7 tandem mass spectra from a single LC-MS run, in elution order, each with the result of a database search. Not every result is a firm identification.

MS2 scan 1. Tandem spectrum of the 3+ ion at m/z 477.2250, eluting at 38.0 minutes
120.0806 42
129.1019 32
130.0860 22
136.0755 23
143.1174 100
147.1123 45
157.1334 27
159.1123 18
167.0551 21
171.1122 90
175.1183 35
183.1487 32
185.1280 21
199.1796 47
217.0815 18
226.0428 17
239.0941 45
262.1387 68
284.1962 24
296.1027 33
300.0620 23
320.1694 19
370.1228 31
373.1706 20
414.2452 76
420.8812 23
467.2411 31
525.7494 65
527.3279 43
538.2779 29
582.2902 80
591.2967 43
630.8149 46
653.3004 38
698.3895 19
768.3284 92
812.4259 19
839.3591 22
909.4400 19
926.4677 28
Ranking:
- RYFADDALSEDK (prob. 99%)
Fragment ions:
147.1123 y1
262.1387 y2
591.2967 y5
320.1694 b2
467.2411 b3
538.2779 b4
653.3004 b5
768.3284 b6
839.3591 b7
129.1019 y1-H2O
130.0860 y1-NH3
373.1706 y3-H2O
120.0806 imm. F
136.0755 imm. Y

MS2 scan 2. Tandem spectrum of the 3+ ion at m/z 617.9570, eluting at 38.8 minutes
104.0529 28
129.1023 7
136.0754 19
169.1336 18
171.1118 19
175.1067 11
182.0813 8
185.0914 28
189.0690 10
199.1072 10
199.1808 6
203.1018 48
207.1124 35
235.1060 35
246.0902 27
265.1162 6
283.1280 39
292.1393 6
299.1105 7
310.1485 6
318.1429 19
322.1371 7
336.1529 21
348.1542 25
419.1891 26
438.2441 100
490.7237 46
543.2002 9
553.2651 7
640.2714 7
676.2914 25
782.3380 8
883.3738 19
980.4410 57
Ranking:
- MGGLTTDPVPTGGDDPH(cam)K (prob. 40%)
- something unlisted (prob. 60%)
Fragment ions:
438.2441 y3
553.2651 y4
782.3380 y7
883.3738 y8
980.4410 y9
490.7237 y9++
189.0690 b2
246.0902 b3
676.2914 b7
129.1023 y1-H2O
171.1118 int. GL
175.1067 int. TT-CO
185.0914 int. TT-H2O
199.1072 int. PT
203.1018 int. TT
292.1393 int. PH(cam)
543.2002 int. PTGGDD
104.0529 imm. M

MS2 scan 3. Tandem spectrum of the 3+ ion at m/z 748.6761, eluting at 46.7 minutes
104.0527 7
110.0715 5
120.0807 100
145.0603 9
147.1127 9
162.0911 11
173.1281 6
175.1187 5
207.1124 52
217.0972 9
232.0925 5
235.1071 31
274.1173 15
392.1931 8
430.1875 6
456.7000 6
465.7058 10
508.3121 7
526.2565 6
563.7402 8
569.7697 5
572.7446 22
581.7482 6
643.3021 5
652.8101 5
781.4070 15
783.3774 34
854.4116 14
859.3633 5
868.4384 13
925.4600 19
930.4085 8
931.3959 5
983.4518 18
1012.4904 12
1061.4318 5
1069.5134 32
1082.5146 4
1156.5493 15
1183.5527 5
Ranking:
- ESH(cam)PHDVAMTVEAPNYYAR (prob. 20%)
- ESHPH(cam)DVAMTVEAPNYYAR (prob. 20%)
- something unlisted (prob. 60%)
Fragment ions for the first candidate:
175.1187 y1
783.3774 y6
392.1931 y6++
854.4116 y7
983.4518 y8
1082.5146 y9
1183.5527 y10
859.3633 b7
430.1875 b7++
930.4085 b8
465.7058 b8++
1061.4318 b9
581.7482 b10++
456.7000 b8-H2O++
572.7446 b10-H2O++
104.0527 imm. M
110.0715 imm. H

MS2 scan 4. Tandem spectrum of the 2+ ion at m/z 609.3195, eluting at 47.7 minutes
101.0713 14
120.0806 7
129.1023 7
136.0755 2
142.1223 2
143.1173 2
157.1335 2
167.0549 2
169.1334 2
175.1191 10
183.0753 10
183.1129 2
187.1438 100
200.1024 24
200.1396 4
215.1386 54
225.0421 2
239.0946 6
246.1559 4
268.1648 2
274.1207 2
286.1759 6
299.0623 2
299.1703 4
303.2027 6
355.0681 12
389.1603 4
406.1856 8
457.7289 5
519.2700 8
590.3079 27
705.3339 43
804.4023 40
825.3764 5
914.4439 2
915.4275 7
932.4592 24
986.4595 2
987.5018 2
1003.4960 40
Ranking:
- TLAQVDALC(cam)AR (prob. 99%)
Fragment ions:
175.1191 y1
246.1559 y2
406.1856 y3
519.2700 y4
590.3079 y5
705.3339 y6
804.4023 y7
932.4592 y8
1003.4960 y9
215.1386 b2
286.1759 b3
389.1603 y3-NH3
914.4439 y8-H2O
915.4275 y8-NH3
457.7289 y8-H2O++
268.1648 b3-H2O
187.1438 a2
200.1024 int. AQ
274.1207 int. LC(cam)
299.1703 int. AQV
101.0713 imm. Q

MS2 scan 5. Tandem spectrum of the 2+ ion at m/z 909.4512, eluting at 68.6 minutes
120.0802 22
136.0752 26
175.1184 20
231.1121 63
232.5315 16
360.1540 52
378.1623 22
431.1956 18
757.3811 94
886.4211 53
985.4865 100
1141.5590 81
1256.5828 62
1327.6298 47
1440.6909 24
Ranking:
- FTELADGVVEPVEQQ(deam)R (prob. 50%)
- FTELADGVVEPVEQ(deam)QR (prob. 35%)
- something unlisted (prob. 15%)
Fragment ions for the first candidate:
175.1184 y1
757.3811 y6
886.4211 y7
985.4865 y8
1141.5590 y10
1256.5828 y11
1327.6298 y12
378.1623 b3
231.1121 b2-H2O
360.1540 b3-H2O
120.0802 imm. F

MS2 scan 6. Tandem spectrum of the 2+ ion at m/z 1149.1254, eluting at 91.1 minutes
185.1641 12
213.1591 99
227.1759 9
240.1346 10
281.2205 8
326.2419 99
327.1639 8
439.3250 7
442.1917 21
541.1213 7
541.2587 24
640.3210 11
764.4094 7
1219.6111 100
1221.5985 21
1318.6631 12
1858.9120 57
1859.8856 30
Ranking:
- VLLLPAASDVVPATADTSSQLTK (prob. 90%)
Fragment ions:
764.4094 y7
1219.6111 y12
1318.6631 y13
1858.9120 y19
213.1591 b2
326.2419 b3
439.3250 b4
185.1641 a2
227.1759 int. LL
240.1346 int. PAA
327.1639 int. PAAS
442.1917 int. PAASD
541.2587 int. PAASDV

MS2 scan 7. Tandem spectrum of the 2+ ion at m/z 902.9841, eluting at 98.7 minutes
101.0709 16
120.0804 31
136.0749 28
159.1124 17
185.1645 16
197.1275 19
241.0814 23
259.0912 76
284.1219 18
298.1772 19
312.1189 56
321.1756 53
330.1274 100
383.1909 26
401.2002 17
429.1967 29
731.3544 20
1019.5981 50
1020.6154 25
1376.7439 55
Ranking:
- Q(deam)EAVLEDPYILLVSSK (prob. 90%)
Fragment ions:
321.1756 y3
1019.5981 y9
1376.7439 y12
259.0912 b2
330.1274 b3
429.1967 b4
241.0814 b2-H2O
312.1189 b3-H2O
401.2002 a4
136.0749 imm. Y

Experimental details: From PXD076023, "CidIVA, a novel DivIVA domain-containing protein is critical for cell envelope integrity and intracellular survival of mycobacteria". The study examines the function of DivIVA-domain proteins of Mycobacterium smegmatis, here the interaction partners of Msm5083 in lipid biogenesis. Anti-FLAG immunoprecipitates from a strain expressing 3XFLAG-tagged Msm5083 and from a control strain carrying the empty 3XFLAG vector, both grown 12 h, were compared in four biological replicates each. Experimental condition: organism: Mycobacterium smegmatis; material: cell lysate immunoprecipitate; treatment: anti-FLAG pull-down; time: 12 h growth. The protease used was trypsin. MS instrument: orbitrap | fragmentation: HCD.